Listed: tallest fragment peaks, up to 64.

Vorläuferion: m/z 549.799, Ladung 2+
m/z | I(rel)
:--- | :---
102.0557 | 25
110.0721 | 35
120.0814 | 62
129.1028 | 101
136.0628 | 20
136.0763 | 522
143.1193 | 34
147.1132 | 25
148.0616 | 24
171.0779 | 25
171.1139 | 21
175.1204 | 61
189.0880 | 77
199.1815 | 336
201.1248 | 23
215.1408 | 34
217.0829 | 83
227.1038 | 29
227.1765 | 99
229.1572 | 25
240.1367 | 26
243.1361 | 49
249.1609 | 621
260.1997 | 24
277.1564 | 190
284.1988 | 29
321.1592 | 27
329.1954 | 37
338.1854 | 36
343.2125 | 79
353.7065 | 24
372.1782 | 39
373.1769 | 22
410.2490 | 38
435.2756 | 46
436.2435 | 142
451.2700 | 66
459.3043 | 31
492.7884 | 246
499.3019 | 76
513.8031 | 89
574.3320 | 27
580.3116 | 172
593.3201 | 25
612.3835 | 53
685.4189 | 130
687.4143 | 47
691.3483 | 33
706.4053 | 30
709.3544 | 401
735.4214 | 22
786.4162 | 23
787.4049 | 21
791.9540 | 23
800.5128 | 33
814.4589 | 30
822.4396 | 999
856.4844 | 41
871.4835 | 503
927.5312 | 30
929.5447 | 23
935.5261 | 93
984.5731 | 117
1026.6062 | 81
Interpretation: YIIEELYR (99%)
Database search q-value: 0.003 | Residues the ladder does not order: none
Matched peaks: 175.1204 (y1+); 338.1854 (y2+); 451.2700 (y3+); 580.3116 (y4+); 709.3544 (y5+); 822.4396 (y6+); 935.5261 (y7+); 277.1564 (b2+); 321.1592 (y2-NH3+); 691.3483 (y5-H2O+); 249.1609 (a2+); 199.1815 (internal II-CO); 215.1408 (internal IE-CO); 227.1765 (internal II); 243.1361 (internal IE); 372.1782 (internal IEE); 102.0557 (immonium E); 136.0763 (immonium Y)

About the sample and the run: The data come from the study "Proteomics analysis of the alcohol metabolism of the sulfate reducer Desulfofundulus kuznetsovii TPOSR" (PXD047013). Species sampled: Desulfofundulus sp. TPOSR. The protease here was trypsin. Acquired on Orbitrap Exploris 480 with HCD.